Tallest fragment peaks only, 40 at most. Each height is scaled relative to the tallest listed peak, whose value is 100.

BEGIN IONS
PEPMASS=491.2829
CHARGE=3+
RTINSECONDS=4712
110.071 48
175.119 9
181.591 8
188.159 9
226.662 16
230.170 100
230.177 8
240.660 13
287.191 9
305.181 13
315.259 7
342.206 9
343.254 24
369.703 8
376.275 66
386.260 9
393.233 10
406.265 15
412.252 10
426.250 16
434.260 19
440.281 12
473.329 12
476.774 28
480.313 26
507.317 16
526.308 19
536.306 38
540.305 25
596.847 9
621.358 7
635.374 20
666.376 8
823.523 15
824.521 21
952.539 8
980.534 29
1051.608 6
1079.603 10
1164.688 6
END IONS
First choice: (tmt)-LHEEINMK(tmt)
Conf.: very strong
Chemical formula: C59[13C]8H112N14[15N]2O18S; Matched intensity: 44%; Bond coverage: 7 of 7; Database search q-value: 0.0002; Organism: Sus scrofa; Precursor neutral mass: 1470.827 Da
Annotated peaks: 110.071 [H immonium], 230.170 [cleaved tag], 240.660 [b2^2+], 305.181 [b3^2+], 315.259 [a1], 343.254 [b1], 369.703 [b4^2+], 376.275 [y1], 480.313 [b2], 507.317 [y2], 621.358 [y3]

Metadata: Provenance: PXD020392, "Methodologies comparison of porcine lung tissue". Sample source (organism): Sus scrofa domesticus. Sample conditions: material: lung tissue; tmt mix: control and hydrogen sulfide inhalation lung samples; fraction: fraction 4. The protease here was trypsin. Instrument: Orbitrap Fusion Lumos, HCD.